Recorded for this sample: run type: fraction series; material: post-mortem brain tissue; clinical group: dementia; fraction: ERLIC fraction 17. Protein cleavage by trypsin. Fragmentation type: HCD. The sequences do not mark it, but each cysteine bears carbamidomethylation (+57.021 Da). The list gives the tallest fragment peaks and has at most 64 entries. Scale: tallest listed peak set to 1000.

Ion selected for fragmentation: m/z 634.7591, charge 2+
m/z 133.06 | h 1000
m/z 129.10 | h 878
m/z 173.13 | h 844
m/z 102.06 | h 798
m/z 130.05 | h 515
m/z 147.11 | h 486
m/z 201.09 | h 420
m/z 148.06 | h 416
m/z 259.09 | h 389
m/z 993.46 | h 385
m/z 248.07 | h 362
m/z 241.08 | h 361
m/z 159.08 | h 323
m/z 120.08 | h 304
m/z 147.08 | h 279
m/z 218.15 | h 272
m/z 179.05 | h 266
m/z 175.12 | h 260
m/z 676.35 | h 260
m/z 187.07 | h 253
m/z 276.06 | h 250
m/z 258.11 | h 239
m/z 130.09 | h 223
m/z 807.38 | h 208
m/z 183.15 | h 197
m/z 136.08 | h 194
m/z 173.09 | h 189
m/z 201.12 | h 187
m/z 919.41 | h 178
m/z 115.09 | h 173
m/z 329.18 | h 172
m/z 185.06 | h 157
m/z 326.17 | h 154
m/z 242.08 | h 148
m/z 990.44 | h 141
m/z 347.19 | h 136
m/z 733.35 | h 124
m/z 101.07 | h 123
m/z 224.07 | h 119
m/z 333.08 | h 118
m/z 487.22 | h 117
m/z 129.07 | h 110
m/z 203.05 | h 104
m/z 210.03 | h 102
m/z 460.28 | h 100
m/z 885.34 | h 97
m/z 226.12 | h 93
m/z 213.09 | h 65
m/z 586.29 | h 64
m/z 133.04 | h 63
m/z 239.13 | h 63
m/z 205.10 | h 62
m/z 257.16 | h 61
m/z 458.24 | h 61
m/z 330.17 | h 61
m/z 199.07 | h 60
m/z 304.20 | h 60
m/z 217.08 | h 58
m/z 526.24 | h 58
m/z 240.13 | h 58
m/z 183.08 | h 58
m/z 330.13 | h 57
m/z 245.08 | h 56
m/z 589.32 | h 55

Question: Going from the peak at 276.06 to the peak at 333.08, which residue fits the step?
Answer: For a gap of 57.02, the match is glycine (G), with residue mass 57.02.

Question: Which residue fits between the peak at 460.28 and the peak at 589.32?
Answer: Spacing 129.04 -> glutamate (E), residue mass 129.04.

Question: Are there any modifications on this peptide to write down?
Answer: Yes, this peptide has deamidation on N1.

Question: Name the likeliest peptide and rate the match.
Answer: N(+0.98)CGEMSEIEAK
Reliability: confident

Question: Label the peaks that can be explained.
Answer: E immonium = 102.06; y1-H2O = 129.10; y1-NH3 = 130.09; C(cam) immonium = 133.04; y1 = 147.11; y2-NH3 = 201.12; y2 = 218.15; a2 = 248.07; b2 = 276.06; y3-H2O = 329.18; y3-NH3 = 330.17; b3 = 333.08; y3 = 347.19; y4 = 460.28; y5 = 589.32; y6 = 676.35; y7 = 807.38; y8-NH3 = 919.41; y9 = 993.46

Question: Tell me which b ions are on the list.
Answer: b2 and b3.

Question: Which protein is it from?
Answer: Talin-2 (TLN2, Q9Y4G6), residues 288 to 298.

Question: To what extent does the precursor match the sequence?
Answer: The m/z should be 634.7603 in theory, so the error is -1.9 ppm.